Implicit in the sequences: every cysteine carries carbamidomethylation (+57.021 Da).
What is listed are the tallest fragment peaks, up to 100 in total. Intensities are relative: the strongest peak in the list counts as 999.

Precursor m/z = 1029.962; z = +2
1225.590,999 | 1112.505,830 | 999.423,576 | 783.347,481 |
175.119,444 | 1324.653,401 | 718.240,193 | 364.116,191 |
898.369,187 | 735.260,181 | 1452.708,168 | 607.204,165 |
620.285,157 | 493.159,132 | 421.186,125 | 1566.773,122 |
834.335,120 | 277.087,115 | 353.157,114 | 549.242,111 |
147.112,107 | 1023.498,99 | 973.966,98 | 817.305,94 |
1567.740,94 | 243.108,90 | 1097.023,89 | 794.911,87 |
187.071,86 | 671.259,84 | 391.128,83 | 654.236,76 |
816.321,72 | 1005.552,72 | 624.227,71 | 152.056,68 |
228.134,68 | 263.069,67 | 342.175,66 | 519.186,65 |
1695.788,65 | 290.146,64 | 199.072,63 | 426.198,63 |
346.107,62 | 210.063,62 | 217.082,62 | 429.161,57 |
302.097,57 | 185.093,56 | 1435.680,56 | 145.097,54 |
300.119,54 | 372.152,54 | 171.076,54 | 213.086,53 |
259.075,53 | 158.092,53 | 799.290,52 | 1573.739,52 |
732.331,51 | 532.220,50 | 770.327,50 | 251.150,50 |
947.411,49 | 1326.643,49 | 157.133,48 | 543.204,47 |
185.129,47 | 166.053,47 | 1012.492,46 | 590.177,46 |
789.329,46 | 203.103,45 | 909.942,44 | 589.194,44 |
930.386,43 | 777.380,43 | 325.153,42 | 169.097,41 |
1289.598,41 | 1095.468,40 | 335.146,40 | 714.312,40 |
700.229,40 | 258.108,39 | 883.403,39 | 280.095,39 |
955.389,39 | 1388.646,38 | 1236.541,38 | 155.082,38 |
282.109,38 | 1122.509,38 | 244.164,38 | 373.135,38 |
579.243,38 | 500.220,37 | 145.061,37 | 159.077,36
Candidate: TDM(ox)ENQVIITDYAQMDR
P(correct): 0.99
Alternative assignments: none close
Modified residues: oxidation on M3 | Calculated mass: 2057.9034 Da | Explained intensity: 72% | Backbone bonds with an ion: 15 of 16 | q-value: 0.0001 | Species: Caenorhabditis elegans | Observed mass: 2057.909 Da
Assignments:
ion	m/z
y1	175.119
y2	290.146
y3	421.186
y4	549.242
y5	620.285
y6	783.347
y7	898.369
y8	999.423
y8(2+)	500.220
y9	1112.505
y10	1225.590
y11	1324.653
y12	1452.708
y13	1566.773
y14	1695.788
b2	217.082
b3	364.116
b4	493.159
b5	607.204
b6	735.260
b7	834.335
b8	947.411
y1-NH3	158.092
y4-NH3	532.220
y9-NH3	1095.468
y12-NH3	1435.680
b2-H2O	199.072
b3-CH4SO	300.119
b3-H2O	346.107
b4-CH4SO	429.161
b5-CH4SO	543.204
b5-H2O	589.194
b5-NH3	590.177
b6-CH4SO	671.259
b6-NH3	718.240
b7-CH4SO	770.327
b7-H2O	816.321
b7-NH3	817.305
b8-NH3	930.386
internal QV	228.134
internal NQ	243.108
internal M(ox)E-H2O	259.075
internal DM(ox)	263.069
internal M(ox)E	277.087
internal NQV	342.175
internal ENQ	372.152
internal M(ox)EN	391.128
internal M(ox)ENQ	519.186

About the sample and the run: Species in the dataset: Caenorhabditis elegans and Homo sapiens. Proteins were subjected to digestion with trypsin. Measured on Q Exactive HF (HCD).